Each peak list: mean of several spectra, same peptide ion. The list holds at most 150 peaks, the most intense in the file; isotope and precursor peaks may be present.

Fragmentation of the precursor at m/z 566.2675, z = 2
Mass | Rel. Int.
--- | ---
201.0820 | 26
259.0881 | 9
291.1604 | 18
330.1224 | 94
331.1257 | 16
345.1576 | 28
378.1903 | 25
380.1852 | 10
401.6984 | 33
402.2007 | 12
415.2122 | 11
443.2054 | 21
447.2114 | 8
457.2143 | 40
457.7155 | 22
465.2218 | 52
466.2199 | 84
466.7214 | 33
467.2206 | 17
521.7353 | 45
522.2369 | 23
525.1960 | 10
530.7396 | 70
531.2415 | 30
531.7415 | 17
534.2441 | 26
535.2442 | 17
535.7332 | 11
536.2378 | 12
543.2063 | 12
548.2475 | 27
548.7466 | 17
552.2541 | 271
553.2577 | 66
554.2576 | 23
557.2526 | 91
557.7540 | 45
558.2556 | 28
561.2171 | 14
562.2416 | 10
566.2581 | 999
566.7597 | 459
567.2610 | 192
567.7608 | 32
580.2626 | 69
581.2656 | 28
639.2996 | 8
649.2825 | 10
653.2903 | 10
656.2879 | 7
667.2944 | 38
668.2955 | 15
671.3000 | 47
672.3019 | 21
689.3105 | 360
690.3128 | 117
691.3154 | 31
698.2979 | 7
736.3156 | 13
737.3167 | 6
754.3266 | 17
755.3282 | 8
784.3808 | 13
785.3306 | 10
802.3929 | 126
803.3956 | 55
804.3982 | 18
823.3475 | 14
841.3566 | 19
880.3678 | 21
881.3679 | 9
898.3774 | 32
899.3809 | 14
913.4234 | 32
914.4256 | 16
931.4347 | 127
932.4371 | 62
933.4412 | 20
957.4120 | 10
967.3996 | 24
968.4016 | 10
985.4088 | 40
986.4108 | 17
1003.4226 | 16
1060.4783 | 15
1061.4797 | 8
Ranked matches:
* AEELHSSSGSK, probability 0.99
Chemical formula: C45H74N14O20 | Calculated monoisotopic mass: 1130.5204 Da | Backbone bonds with an ion: 10 of 10 | Organism: Zea mays | Order taken from the database: none
Interpreted peaks:
201.0820: b2+
259.0881: int. EE
291.1604: y3+
330.1224: b3+
331.1257: b3+ isotope
345.1576: y7++
378.1903: y4+
380.1852: int. ELH
401.6984: y8++
402.2007: y8++ isotope
415.2122: a4+
443.2054: b4+
447.2114: y5-H2O+
457.2143: y9-H2O++
457.7155: y9-H2O++ isotope
465.2218: y5+
466.2199: y9++
466.7214: y9++ isotope
467.2206: int. ELHS
521.7353: y10-H2O++
522.2369: y10-H2O++ isotope
530.7396: y10++
531.2415: y10++ isotope
531.7415: y10++ 2nd isotope
534.2441: y6-H2O+
535.2442: y6-H2O+ isotope
552.2541: y6+
553.2577: y6+ isotope
554.2576: y6+ 2nd isotope
557.2526: prec-H2O++
557.7540: prec-H2O++ isotope
558.2556: prec-H2O++ 2nd isotope
566.2581: prec++
566.7597: prec++ isotope
567.2610: prec++ 2nd isotope
567.7608: prec++ 3rd isotope
580.2626: b5+
581.2656: b5+ isotope
639.2996: a6+
649.2825: b6-H2O+
667.2944: b6+
668.2955: b6+ isotope
671.3000: y7-H2O+
672.3019: y7-H2O+ isotope
689.3105: y7+
690.3128: y7+ isotope
691.3154: y7+ 2nd isotope
736.3156: b7-H2O+
737.3167: b7-H2O+ isotope
754.3266: b7+
755.3282: b7+ isotope
784.3808: y8-H2O+
802.3929: y8+
803.3956: y8+ isotope
804.3982: y8+ 2nd isotope
823.3475: b8-H2O+
841.3566: b8+
880.3678: b9-H2O+
881.3679: b9-H2O+ isotope
898.3774: b9+
899.3809: b9+ isotope
913.4234: y9-H2O+
914.4256: y9-H2O+ isotope
931.4347: y9+
932.4371: y9+ isotope
933.4412: y9+ 2nd isotope
957.4120: a10+
967.3996: b10-H2O+
968.4016: b10-H2O+ isotope
985.4088: b10+
986.4108: b10+ isotope
1060.4783: y10+
1061.4797: y10+ isotope

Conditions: Material from Zea mays was analysed. Fragmentation mode: CID.